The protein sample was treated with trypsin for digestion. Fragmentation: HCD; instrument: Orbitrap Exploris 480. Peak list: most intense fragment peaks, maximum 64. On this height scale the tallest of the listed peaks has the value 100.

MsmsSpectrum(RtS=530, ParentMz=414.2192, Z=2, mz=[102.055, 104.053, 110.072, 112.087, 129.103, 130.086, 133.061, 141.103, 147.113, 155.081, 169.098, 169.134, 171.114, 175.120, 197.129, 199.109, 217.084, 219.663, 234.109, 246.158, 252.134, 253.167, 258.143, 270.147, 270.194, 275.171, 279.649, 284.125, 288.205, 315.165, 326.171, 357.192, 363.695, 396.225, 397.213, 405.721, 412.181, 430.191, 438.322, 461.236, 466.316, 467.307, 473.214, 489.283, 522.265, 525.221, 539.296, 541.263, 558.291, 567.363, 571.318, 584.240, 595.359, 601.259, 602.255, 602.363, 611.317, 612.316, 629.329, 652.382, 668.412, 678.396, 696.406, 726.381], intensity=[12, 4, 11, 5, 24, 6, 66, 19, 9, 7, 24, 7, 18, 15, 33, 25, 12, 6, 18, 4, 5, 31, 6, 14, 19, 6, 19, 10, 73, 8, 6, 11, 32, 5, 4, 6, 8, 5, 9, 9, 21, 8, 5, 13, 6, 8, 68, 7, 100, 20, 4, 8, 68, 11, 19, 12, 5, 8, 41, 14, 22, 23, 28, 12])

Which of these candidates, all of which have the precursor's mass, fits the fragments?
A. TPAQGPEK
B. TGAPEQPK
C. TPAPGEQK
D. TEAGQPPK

Choice C, TPAPGEQK. The b and y ions that match come to 9 for A, 3 for B, 11 for C and 3 for D.

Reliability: 99%
Peak identities: y5 (558.291) | y6 (629.329) | y7 2+ (363.695) | b2 (199.109) | y1-H2O (129.103) | y5 2+ (279.649) | a2 (171.114) | b3 (270.147) | imm(E) (102.055) | y7 (726.381) | internal-PGE (284.125) | y4 (461.236) | y1 (147.113) | y6 2+ (315.165) | y5-NH3 (541.263) | y2 (275.171) | y1-NH3 (130.086) | y2-NH3 (258.143) | b3-H2O (252.134) | y6-H2O (611.317)